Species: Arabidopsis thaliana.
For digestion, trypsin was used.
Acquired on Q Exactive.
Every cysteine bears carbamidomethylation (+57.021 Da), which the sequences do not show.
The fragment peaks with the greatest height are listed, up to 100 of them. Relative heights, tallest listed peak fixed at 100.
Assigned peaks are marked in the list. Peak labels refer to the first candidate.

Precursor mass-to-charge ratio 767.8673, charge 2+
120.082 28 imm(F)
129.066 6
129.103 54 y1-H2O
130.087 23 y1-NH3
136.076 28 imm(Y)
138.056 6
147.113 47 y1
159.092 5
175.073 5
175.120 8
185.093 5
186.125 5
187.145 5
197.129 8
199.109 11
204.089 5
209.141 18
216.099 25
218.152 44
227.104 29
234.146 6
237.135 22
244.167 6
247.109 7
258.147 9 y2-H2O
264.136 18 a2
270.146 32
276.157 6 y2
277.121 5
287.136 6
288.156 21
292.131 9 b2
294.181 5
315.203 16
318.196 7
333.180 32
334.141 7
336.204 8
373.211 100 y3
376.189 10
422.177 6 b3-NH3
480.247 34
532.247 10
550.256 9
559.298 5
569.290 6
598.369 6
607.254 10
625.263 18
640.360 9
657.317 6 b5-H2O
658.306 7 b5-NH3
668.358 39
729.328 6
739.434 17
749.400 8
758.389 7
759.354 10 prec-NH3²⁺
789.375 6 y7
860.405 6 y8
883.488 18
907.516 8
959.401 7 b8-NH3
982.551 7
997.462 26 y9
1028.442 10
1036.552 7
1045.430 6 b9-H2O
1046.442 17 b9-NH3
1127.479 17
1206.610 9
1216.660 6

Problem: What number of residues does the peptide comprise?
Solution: Number of residues: 13.

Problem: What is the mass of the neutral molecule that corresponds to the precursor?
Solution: 1533.720 Da, calculated as (m/z − 1.00728) × 2.

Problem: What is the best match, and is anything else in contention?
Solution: QYFVHADDSVPEK (99%)

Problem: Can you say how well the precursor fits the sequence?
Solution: The mass error is +6.6 ppm, as the calculated m/z is 767.8623.

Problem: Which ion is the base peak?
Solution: That's y3 at m/z 373.211, in other words the last 3 residues (PEK), charge 1+.

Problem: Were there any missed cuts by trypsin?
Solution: None present.